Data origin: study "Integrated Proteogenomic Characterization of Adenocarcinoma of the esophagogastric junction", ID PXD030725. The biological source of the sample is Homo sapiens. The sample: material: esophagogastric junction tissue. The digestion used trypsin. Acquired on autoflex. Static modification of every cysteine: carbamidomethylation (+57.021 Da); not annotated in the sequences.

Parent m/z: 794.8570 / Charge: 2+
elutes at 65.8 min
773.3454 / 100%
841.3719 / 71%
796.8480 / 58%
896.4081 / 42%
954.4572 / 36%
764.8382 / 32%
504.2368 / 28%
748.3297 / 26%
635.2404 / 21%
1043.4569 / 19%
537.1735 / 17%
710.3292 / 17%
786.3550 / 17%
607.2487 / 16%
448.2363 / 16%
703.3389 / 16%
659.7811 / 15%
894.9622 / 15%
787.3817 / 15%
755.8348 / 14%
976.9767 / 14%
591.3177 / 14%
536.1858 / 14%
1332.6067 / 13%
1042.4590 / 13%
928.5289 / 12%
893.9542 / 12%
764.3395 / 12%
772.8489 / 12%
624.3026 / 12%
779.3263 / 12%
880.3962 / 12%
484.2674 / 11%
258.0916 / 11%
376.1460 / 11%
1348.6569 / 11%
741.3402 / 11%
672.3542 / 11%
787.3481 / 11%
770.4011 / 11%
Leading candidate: PCYDVIMFDVDSK
Certainty: almost certain
Monoisotopic mass: 1587.6949 Da; Intensity explained: 30%; Cleavages seen: 6 of 12; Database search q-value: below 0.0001; Species: Homo sapiens; Precursor neutral mass: 1587.699 Da
Matched peaks: b2 258.0916, y4 448.2363, b4 536.1858, a5 607.2487, b5 635.2404, y6 710.3292, b6 748.3297, precursor-NH3(2+) 786.3550, y7 841.3719, y8 954.4572